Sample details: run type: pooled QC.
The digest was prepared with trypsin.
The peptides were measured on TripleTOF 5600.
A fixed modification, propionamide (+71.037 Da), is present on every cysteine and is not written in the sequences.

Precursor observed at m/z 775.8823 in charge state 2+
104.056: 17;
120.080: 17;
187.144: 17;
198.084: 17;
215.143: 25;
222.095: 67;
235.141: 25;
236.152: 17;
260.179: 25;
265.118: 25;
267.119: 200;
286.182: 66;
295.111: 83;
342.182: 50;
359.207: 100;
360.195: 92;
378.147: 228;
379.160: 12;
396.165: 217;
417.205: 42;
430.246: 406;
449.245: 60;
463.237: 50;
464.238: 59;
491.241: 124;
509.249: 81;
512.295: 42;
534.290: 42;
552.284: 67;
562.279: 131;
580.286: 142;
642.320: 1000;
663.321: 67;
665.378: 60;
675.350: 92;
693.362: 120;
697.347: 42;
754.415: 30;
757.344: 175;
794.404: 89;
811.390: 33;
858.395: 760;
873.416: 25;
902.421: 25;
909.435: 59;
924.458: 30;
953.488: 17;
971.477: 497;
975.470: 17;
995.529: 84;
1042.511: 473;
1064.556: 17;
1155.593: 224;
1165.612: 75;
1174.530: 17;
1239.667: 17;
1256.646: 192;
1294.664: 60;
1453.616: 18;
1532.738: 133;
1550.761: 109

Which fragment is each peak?
mz,ion
359.207,y(3)
430.246,y(4)
642.320,y(6)
757.344,y(7)
858.395,y(8)
971.477,y(9)
1042.511,y(10)
1155.593,y(11)
1256.646,y(12)
295.111,b(2)
396.165,b(3)
509.249,b(4)
580.286,b(5)
693.362,b(6)
794.404,b(7)
909.435,b(8)
342.182,y(3)-17
378.147,b(3)-18
491.241,b(4)-18
562.279,b(5)-18
675.350,b(6)-18
1174.530,b(11)-18
267.119,a(2)
552.284,a(5)
265.118,int. YT

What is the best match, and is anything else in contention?
MYTLALTDPDAPSR (confident)

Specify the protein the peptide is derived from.
Phosphatidylethanolamine binding protein 1 (A0A8C4HJV6), residues 63 to 76.

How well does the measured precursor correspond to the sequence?
+3.5 ppm, based on a calculated m/z of 775.8796.